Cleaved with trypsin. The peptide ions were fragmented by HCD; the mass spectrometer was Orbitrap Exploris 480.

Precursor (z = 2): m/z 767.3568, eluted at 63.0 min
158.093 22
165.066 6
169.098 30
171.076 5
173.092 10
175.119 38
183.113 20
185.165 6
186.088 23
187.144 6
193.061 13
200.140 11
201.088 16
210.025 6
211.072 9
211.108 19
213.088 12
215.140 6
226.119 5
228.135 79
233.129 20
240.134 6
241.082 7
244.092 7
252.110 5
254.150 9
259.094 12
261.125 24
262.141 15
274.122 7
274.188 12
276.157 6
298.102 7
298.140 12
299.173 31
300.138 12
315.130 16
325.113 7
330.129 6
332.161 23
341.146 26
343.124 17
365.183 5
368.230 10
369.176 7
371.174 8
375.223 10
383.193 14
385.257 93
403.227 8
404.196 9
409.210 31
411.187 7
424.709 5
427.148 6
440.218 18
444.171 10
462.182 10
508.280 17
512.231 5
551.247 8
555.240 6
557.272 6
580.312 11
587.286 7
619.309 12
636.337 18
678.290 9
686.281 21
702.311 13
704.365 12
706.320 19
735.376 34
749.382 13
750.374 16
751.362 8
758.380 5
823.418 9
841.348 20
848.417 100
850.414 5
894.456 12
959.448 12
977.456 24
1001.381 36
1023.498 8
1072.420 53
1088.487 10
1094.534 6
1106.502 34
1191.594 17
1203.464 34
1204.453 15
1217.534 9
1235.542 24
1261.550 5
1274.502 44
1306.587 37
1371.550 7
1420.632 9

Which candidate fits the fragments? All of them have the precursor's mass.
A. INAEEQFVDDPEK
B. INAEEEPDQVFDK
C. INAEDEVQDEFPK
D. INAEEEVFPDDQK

B, namely INAEEEPDQVFDK. The b and y ion matches total 8 for A, 14 for B, 6 for C and 9 for D.

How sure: near certain, 99%
Annotated peaks: y7 (848.417), b2 (228.135), y11 (1306.587), y9 (1106.502), y3 (409.210), b3 (299.173), internal-PDQ (341.146), y10 (1235.542), y8 (977.456), b2-17 (211.108), y5 (636.337), internal-PDQV (440.218), y4 (508.280), internal-NAE (315.130), y2 (262.141), y12-17^2+ (702.311), y8-18 (959.448), y5-17 (619.309), a2 (200.140), internal-NAEE (444.171), y9-18 (1088.487), y10-18 (1217.534), y12 (1420.632), y6 (751.362), b4-17 (411.187), internal-PDQVF (587.286), internal-AEE (330.129), y7^2+ (424.709)